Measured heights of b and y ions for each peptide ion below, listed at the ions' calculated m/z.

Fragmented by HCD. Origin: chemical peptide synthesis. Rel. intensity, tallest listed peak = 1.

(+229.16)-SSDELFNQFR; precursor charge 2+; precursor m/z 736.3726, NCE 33
<pre>
> peak(175.1190, 0.500) "y1"
> peak(519.2612, 1.000) "b3"
> peak(648.3038, 0.500) "b4"
> peak(761.3879, 0.750) "b5"
> peak(824.4413, 0.250) "y6"
> peak(908.4563, 0.500) "b6"
> peak(953.4839, 0.500) "y7"
</pre>

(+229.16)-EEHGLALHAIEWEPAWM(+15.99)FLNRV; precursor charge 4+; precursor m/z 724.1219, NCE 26
<pre>
> peak(274.1874, 0.070) "y2"
> peak(388.2303, 0.180) "y3"
> peak(398.2127, 0.120) "y6^2"
> peak(433.7321, 0.040) "b6^2"
> peak(434.2452, 0.040) "b10^3"
> peak(477.2594, 0.080) "b11^3"
> peak(491.2524, 0.220) "y7^2"
> peak(501.3144, 0.130) "y4"
> peak(539.2858, 0.090) "b12^3"
> peak(558.8036, 0.090) "b8^2"
> peak(575.2973, 0.630) "y9^2"
> peak(582.3000, 0.190) "b13^3"
> peak(594.3221, 0.200) "b9^2"
> peak(614.6510, 0.180) "b14^3"
> peak(648.3828, 0.430) "y5"
> peak(650.8642, 0.230) "b10^2"
> peak(700.3559, 0.070) "y17^3"
> peak(715.3855, 0.550) "b11^2"
> peak(749.3682, 0.050) "b17^3"
> peak(795.4182, 0.360) "y6"
> peak(808.4252, 0.370) "b12^2"
> peak(872.9464, 1.000) "b13^2"
> peak(956.9914, 0.540) "b15^2"
> peak(981.4975, 0.160) "y7"
> peak(1050.0310, 0.080) "y17^2"
> peak(1052.5345, 0.060) "y8"
> peak(1149.5874, 0.160) "y9"
</pre>

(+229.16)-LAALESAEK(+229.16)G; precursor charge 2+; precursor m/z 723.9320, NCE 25
<pre>
> peak(343.2543, 0.640) "b1"
> peak(414.2914, 0.470) "b2"
> peak(433.2972, 0.390) "y2"
> peak(485.3285, 0.420) "b3"
> peak(562.3398, 0.160) "y3"
> peak(598.4125, 0.340) "b4"
> peak(686.4160, 1.000) "b9^2"
> peak(720.4089, 0.470) "y5"
> peak(727.4551, 0.430) "b5"
> peak(814.4872, 0.100) "b6"
> peak(849.4515, 0.270) "y6"
> peak(885.5243, 0.090) "b7"
> peak(962.5356, 0.190) "y7"
> peak(1014.5669, 0.150) "b8"
> peak(1033.5728, 0.200) "y8"
> peak(1104.6099, 0.280) "y9"
</pre>

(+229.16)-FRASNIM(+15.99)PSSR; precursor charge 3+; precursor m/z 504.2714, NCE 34
<pre>
> peak(175.1190, 0.990) "y1"
> peak(223.6215, 0.340) "y4^2"
> peak(262.1510, 0.160) "y2"
> peak(267.1735, 0.270) "b2^2"
> peak(297.1392, 0.040) "y5^2"
> peak(302.6920, 0.090) "b3^2"
> peak(346.2081, 0.070) "b4^2"
> peak(349.1830, 0.120) "y3"
> peak(353.6812, 0.040) "y6^2"
> peak(377.2386, 0.040) "b1"
> peak(446.2358, 1.000) "y4"
> peak(459.7716, 0.860) "b6^2"
> peak(533.2892, 0.730) "b7^2"
> peak(625.3317, 0.100) "b9^2"
> peak(668.8477, 0.150) "b10^2"
> peak(805.4518, 0.090) "b5"
> peak(918.5359, 0.060) "b6"
</pre>

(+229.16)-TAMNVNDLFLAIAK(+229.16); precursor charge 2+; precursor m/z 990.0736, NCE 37
<pre>
> peak(331.2179, 0.450) "b1"
> peak(376.2757, 0.760) "y1"
> peak(402.2550, 0.590) "b2"
> peak(447.3128, 0.900) "y2"
> peak(533.2955, 0.450) "b3"
> peak(560.3969, 0.440) "y3"
> peak(631.4340, 0.530) "y4"
> peak(647.3384, 0.790) "b4"
> peak(744.5181, 0.340) "y5"
> peak(746.4068, 0.390) "b5"
> peak(860.4498, 0.170) "b6"
> peak(891.5865, 0.260) "y6"
> peak(975.4767, 1.000) "b7"
> peak(1004.6706, 0.250) "y7"
> peak(1088.5608, 0.430) "b8"
> peak(1119.6975, 0.070) "y8"
> peak(1233.7405, 0.160) "y9"
> peak(1235.6292, 0.390) "b9"
> peak(1332.8088, 0.060) "y10"
> peak(1348.7133, 0.230) "b10"
> peak(1419.7504, 0.230) "b11"
> peak(1446.8518, 0.060) "y11"
> peak(1532.8345, 0.070) "b12"
> peak(1577.8922, 0.040) "y12"
> peak(1603.8716, 0.040) "b13"
> peak(1648.9293, 0.030) "y13"
</pre>

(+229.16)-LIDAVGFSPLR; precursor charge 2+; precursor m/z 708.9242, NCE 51
<pre>
> peak(175.1190, 0.610) "y1"
> peak(288.2030, 0.020) "y2"
> peak(343.2543, 0.500) "b1"
> peak(385.2558, 0.150) "y3"
> peak(456.3383, 0.140) "b2"
> peak(472.2878, 0.060) "y4"
> peak(571.3653, 1.000) "b3"
> peak(619.3562, 0.020) "y5"
> peak(642.4024, 0.480) "b4"
> peak(676.3777, 0.060) "y6"
> peak(741.4708, 0.120) "b5"
> peak(775.4461, 0.010) "y7"
> peak(798.4922, 0.210) "b6"
> peak(846.4832, 0.160) "y8"
> peak(961.5101, 0.020) "y9"
> peak(1074.5942, 0.020) "y10"
</pre>

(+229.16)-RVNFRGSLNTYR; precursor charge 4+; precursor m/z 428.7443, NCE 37
<pre>
> peak(175.1190, 1.000) "y1"
> peak(193.6393, 0.138) "b1^2"
> peak(220.1186, 0.034) "y3^2"
> peak(300.1950, 0.069) "b3^2"
> peak(301.5222, 0.086) "b5^3"
> peak(320.5294, 0.172) "b6^3"
> peak(338.1823, 0.604) "y2"
> peak(349.5401, 0.224) "b7^3"
> peak(373.7292, 0.052) "b4^2"
> peak(386.2713, 0.086) "b1"
> peak(387.2348, 0.086) "b8^3"
> peak(425.2491, 0.552) "b9^3"
> peak(439.2299, 0.707) "y3"
> peak(458.9316, 0.052) "b10^3"
> peak(480.2905, 0.069) "b6^2"
> peak(513.2861, 0.069) "b11^3"
> peak(523.8065, 0.138) "b7^2"
> peak(553.2729, 0.793) "y4"
> peak(557.2936, 0.086) "y9^2"
> peak(580.3485, 0.241) "b8^2"
> peak(614.3151, 0.138) "y10^2"
> peak(637.3700, 0.431) "b9^2"
> peak(663.8493, 0.190) "y11^2"
> peak(666.3569, 0.241) "y5"
> peak(746.4510, 0.069) "b4"
> peak(753.3890, 0.121) "y6"
> peak(810.4105, 0.259) "y7"
</pre>

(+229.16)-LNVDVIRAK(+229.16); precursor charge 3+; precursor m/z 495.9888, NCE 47
<pre>
> peak(302.2106, 0.040) "y3^2"
> peak(343.2543, 0.300) "b1"
> peak(358.7527, 0.040) "y4^2"
> peak(376.2757, 0.470) "y1"
> peak(408.2869, 0.290) "y5^2"
> peak(447.3128, 0.520) "y2"
> peak(457.2972, 0.660) "b2"
> peak(520.3267, 0.020) "b7^2"
> peak(556.3656, 0.200) "b3"
> peak(572.3560, 0.050) "y8^2"
> peak(603.4139, 0.020) "y3"
> peak(671.3926, 1.000) "b4"
> peak(716.4980, 0.020) "y4"
> peak(770.4610, 0.120) "b5"
> peak(815.5665, 0.030) "y5"
> peak(883.5450, 0.040) "b6"
> peak(930.5934, 0.020) "y6"
> peak(1029.6617, 0.010) "y7"
> peak(1143.7047, 0.010) "y8"
</pre>

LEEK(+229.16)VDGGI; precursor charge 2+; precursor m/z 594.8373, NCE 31
<pre>
> peak(132.1019, 0.370) "y1"
> peak(189.1234, 0.350) "y2"
> peak(243.1339, 1.000) "b2"
> peak(246.1448, 0.220) "y3"
> peak(361.1718, 0.220) "y4"
> peak(365.2209, 0.460) "b4^2"
> peak(372.1765, 0.140) "b3"
> peak(414.7551, 0.090) "b5^2"
> peak(460.2402, 0.110) "y5"
> peak(472.2685, 0.190) "b6^2"
> peak(473.7740, 0.070) "y7^2"
> peak(500.7793, 0.070) "b7^2"
> peak(529.2900, 0.160) "b8^2"
> peak(538.2953, 0.110) "y8^2"
> peak(729.4344, 0.710) "b4"
> peak(817.4981, 0.370) "y6"
> peak(828.5028, 0.630) "b5"
> peak(943.5298, 0.540) "b6"
> peak(946.5406, 0.790) "y7"
> peak(1000.5513, 0.120) "b7"
> peak(1057.5728, 0.280) "b8"
> peak(1075.5833, 0.230) "y8"
</pre>

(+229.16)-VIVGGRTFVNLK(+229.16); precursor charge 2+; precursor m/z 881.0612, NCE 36
<pre>
> peak(329.2386, 0.510) "b1"
> peak(376.2757, 1.000) "y1"
> peak(442.3227, 0.420) "b2"
> peak(489.3598, 0.170) "y2"
> peak(541.3911, 0.200) "b3"
> peak(598.4125, 0.060) "b4"
> peak(610.8693, 0.090) "y9^2"
> peak(636.8849, 0.120) "b10^2"
> peak(660.4035, 0.080) "y10^2"
> peak(811.5352, 0.140) "b6"
> peak(950.5872, 0.160) "y6"
> peak(1220.7313, 0.220) "y9"
> peak(1272.7626, 0.100) "b10"
> peak(1319.7997, 0.230) "y10"
> peak(1385.8467, 0.130) "b11"
> peak(1432.8838, 0.290) "y11"
</pre>

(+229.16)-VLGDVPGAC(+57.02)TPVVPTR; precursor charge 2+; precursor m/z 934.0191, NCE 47
<pre>
> peak(175.1190, 0.320) "y1"
> peak(276.1666, 0.020) "y2"
> peak(329.2386, 0.540) "b1"
> peak(373.2194, 0.220) "y3"
> peak(442.3227, 0.150) "b2"
> peak(465.2473, 0.010) "y8^2"
> peak(472.2878, 0.070) "y4"
> peak(499.3441, 0.090) "b3"
> peak(571.3562, 0.010) "y5"
> peak(614.3711, 1.000) "b4"
> peak(668.4090, 0.140) "y6"
> peak(713.4395, 0.280) "b5"
> peak(769.4567, 0.020) "y7"
> peak(810.4922, 0.010) "b6"
> peak(867.5137, 0.070) "b7"
> peak(929.4873, 0.010) "y8"
> peak(938.5508, 0.050) "b8"
> peak(1057.5459, 0.020) "y10"
> peak(1098.5815, 0.020) "b9"
> peak(1154.5986, 0.070) "y11"
> peak(1253.6671, 0.070) "y12"
> peak(1538.7996, 0.010) "y15"
</pre>

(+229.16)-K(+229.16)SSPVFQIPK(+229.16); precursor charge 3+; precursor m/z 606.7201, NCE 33
<pre>
> peak(237.1679, 0.100) "y2^2"
> peak(294.2177, 0.010) "b1^2"
> peak(337.7337, 0.010) "b2^2"
> peak(376.2757, 0.070) "y1"
> peak(381.2497, 0.100) "b3^2"
> peak(473.3285, 1.000) "y2"
> peak(479.3103, 0.290) "b5^2"
> peak(529.3340, 0.010) "y7^2"
> peak(552.8445, 0.260) "b6^2"
> peak(586.4125, 0.120) "y3"
> peak(587.4281, 0.040) "b1"
> peak(616.3660, 0.080) "y9^2"
> peak(616.8738, 0.970) "b7^2"
> peak(673.4158, 0.330) "b8^2"
> peak(714.4711, 0.050) "y4"
> peak(761.4922, 0.020) "b3"
> peak(861.5396, 0.060) "y5"
> peak(957.6133, 0.020) "b5"
> peak(1057.6608, 0.010) "y7"
> peak(1104.6818, 0.020) "b6"
> peak(1232.7404, 0.030) "b7"
> peak(1345.8243, 0.020) "b8"
</pre>

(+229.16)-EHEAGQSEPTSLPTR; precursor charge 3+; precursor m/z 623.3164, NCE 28
<pre>
> peak(175.1190, 0.030) "y1"
> peak(248.6395, 0.010) "b2^2"
> peak(313.1608, 0.140) "b3^2"
> peak(348.6794, 0.200) "b4^2"
> peak(373.2194, 0.200) "y3"
> peak(377.1901, 0.110) "b5^2"
> peak(386.2216, 0.700) "y7^2"
> peak(441.2194, 0.670) "b6^2"
> peak(484.7354, 0.370) "b7^2"
> peak(486.3035, 0.050) "y4"
> peak(496.2717, 0.080) "b2"
> peak(549.2567, 0.910) "b8^2"
> peak(558.2882, 0.010) "y10^2"
> peak(573.3355, 0.120) "y5"
> peak(597.7831, 0.060) "b9^2"
> peak(625.3143, 0.090) "b3"
> peak(648.3069, 0.030) "b10^2"
> peak(674.3832, 0.090) "y6"
> peak(691.8229, 0.020) "b11^2"
> peak(696.3514, 0.090) "b4"
> peak(753.3729, 0.100) "b5"
> peak(771.4359, 1.000) "y7"
> peak(881.4315, 0.060) "b6"
> peak(900.4785, 0.090) "y8"
> peak(968.4635, 0.030) "b7"
> peak(987.5106, 0.150) "y9"
> peak(1097.5061, 0.130) "b8"
> peak(1172.5906, 0.030) "y11"
</pre>

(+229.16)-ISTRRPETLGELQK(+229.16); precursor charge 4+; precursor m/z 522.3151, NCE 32
<pre>
> peak(252.6708, 0.070) "y2^2"
> peak(309.2128, 0.099) "y3^2"
> peak(357.2154, 0.127) "b7^3"
> peak(376.2757, 0.747) "y1"
> peak(390.8979, 0.042) "b8^3"
> peak(422.2717, 0.028) "b5^2"
> peak(428.5926, 0.056) "b9^3"
> peak(430.2863, 0.028) "b2"
> peak(447.5998, 0.085) "b10^3"
> peak(490.6140, 1.000) "b11^3"
> peak(504.3343, 0.747) "y2"
> peak(519.3088, 0.113) "y11^3"
> peak(528.3087, 0.605) "b12^3"
> peak(535.3194, 0.028) "b7^2"
> peak(570.9949, 0.423) "b13^3"
> peak(585.8433, 0.042) "b8^2"
> peak(617.4184, 0.197) "y3"
> peak(622.3584, 0.056) "y9^2"
> peak(642.3853, 0.042) "b9^2"
> peak(670.8960, 0.099) "b10^2"
> peak(735.4173, 0.845) "b11^2"
> peak(778.4595, 0.042) "y11^2"
> peak(791.9594, 0.211) "b12^2"
> peak(803.4824, 0.056) "y5"
> peak(855.9886, 0.014) "b13^2"
> peak(1017.6142, 0.014) "y7"
</pre>